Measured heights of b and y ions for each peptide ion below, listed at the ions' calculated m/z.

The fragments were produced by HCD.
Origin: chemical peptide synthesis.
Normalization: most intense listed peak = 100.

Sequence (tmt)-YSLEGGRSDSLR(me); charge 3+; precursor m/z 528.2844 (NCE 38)
189.135 81 y1
302.219 5 y2
374.209 3 y6 2+
389.251 69 y3
393.234 18 b1
402.720 2 y7 2+
431.230 100 y8 2+
480.266 43 b2
495.752 3 y9 2+
496.772 14 b7 2+
504.278 19 y4
540.288 4 b8 2+
552.294 6 y10 2+
591.310 39 y5
593.350 41 b3
595.810 22 y11 2+
597.801 65 b9 2+
641.317 41 b10 2+
697.859 21 b11 2+
722.392 33 b4
779.414 5 b5
836.435 5 b6

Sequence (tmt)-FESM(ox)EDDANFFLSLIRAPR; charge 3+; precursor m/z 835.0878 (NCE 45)
175.119 66 y1
250.159 2 y4 2+
272.172 43 y2
306.701 2 y5 2+
343.209 48 y3
363.243 8 y6 2+
377.239 75 b1
406.759 11 y7 2+
463.301 9 y8 2+
499.310 9 y4
506.281 100 b2
536.835 6 y9 2+
593.313 83 b3
610.369 10 y10 2+
612.394 10 y5
667.391 10 y11 2+
702.909 58 y12 2+
725.478 8 y6
740.349 17 b4
760.423 26 y13 2+
812.510 26 y7
817.936 5 y14 2+
869.391 7 b5
925.594 21 y8
984.418 5 b6
1072.663 12 y9
1099.445 12 b7
1170.482 4 b8
1219.731 5 y10
1284.525 4 b9
1333.774 3 y11
1404.811 2 y12

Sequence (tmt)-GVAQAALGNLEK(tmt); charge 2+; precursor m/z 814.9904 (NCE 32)
287.192 40 b1
376.276 100 y1
386.260 80 b2
457.297 60 b3
505.318 40 y2
585.356 80 b4
618.402 20 y3
656.393 80 b5
727.430 80 b6
732.445 20 y4
789.467 100 y5
840.514 60 b7
897.536 20 b8
902.551 60 y6
973.588 60 y7
1011.578 40 b9
1044.625 60 y8
1124.662 20 b10
1172.684 20 y9
1243.721 40 y10
1253.705 40 b11

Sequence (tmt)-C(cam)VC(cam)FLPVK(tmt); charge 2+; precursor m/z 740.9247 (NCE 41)
376.276 72 y1
390.201 93 b1
475.344 10 y2
489.269 34 b2
572.397 100 y3
649.300 90 b3
685.481 14 y4
796.368 60 b4
832.549 3 y5
909.452 32 b5
992.580 4 y6
1091.648 2 y7
1105.574 2 b7

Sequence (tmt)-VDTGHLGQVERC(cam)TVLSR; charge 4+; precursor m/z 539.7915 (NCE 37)
175.119 33 y1
262.151 6 y2
329.239 12 b1
370.200 12 b5 2+
375.235 7 y3
426.742 3 b6 2+
444.266 38 b2
446.245 9 y7 2+
455.253 4 b7 2+
474.303 7 y4
519.282 6 b8 2+
545.313 26 b3
560.301 7 y9 2+
575.351 8 y5
602.335 100 b4
624.330 5 y10 2+
652.841 59 y11 2+
709.383 36 y12 2+
735.382 13 y6
739.394 7 b5

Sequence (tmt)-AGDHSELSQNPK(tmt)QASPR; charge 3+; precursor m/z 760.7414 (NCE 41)
175.119 26 y1
272.172 17 y2
301.207 10 b1
305.661 31 b4 2+
349.177 22 b5 2+
358.229 9 b2
359.204 7 y3
413.698 17 b6 2+
430.241 7 y4
470.240 3 b7 2+
473.256 100 b3
506.809 3 y7 2+
513.756 2 b8 2+
558.299 6 y5
610.315 16 b4
634.807 1 b10 2+
671.375 1 y10 2+
826.389 14 b6
939.473 5 b7
1012.610 14 y7
1026.505 3 b8
1126.653 5 y8
1154.564 2 b9
1254.712 3 y9
1268.607 3 b10
1341.744 4 y10
1365.660 1 b11
1670.902 2 y13

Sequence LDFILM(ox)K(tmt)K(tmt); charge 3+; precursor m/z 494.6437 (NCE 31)
229.118 19 b2
367.270 16 y2 2+
376.187 21 b3
376.276 13 y1
440.788 39 y3 2+
489.271 4 b4
497.330 100 y4 2+
553.872 30 y5 2+
627.406 22 y6 2+
684.920 20 y7 2+

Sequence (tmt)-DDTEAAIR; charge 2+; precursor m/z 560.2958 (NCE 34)
175.119 100 y1
288.203 7 y2
345.197 67 b1
359.240 6 y3
430.277 43 y4
460.224 32 b2
559.320 5 y5
561.272 12 b3
660.367 56 y6
690.314 47 b4
761.352 60 b5
775.394 71 y7
832.389 84 b6
945.473 22 b7

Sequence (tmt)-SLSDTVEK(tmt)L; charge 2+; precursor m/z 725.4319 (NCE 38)
317.202 90 b1
430.286 44 b2
489.360 59 y2
517.318 21 b3
618.402 37 y3
632.345 100 b4
659.885 34 b8 2+
717.471 19 y4
733.393 36 b5
818.518 45 y5
832.461 22 b6
933.545 13 y6
961.504 26 b7
1020.577 21 y7
1133.661 14 y8

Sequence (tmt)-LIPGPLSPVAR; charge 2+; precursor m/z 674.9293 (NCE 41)
175.119 20 y1
246.156 3 y2
343.254 100 b1
370.227 1 y7 2+
442.277 10 y4
447.264 1 y9 2+
456.338 40 b2
529.309 6 y5
610.413 17 b4
642.393 2 y6
739.446 5 y7
796.468 10 y8
820.549 2 b6
893.520 72 y9
907.581 4 b7
1006.604 13 y10

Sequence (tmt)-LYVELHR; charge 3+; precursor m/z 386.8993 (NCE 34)
156.593 9 y2 2+
175.119 44 y1
213.135 7 y3 2+
312.178 38 y2
343.254 82 b1
425.262 43 y3
506.318 100 b2
554.305 40 y4
605.386 29 b3
653.373 5 y5
734.429 17 b4

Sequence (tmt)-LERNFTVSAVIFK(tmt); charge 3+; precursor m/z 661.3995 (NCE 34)
262.176 2 y2 2+
314.703 5 b3 2+
318.718 4 y3 2+
343.254 8 b1
371.724 6 b4 2+
376.276 37 y1
445.258 3 b5 2+
472.297 4 b2
495.782 12 b6 2+
523.344 84 y2
545.316 15 b7 2+
588.832 38 b8 2+
624.351 76 b9 2+
628.398 1 b3
636.428 67 y3
673.885 100 b10 2+
730.427 33 b11 2+
735.497 20 y4
755.951 4 y11 2+
803.961 4 b12 2+
806.534 10 y5
820.472 3 y12 2+
893.566 13 y6
990.557 2 b6
992.634 3 y7
1089.625 2 b7
1093.682 2 y8
1247.695 5 b9
1346.763 4 b10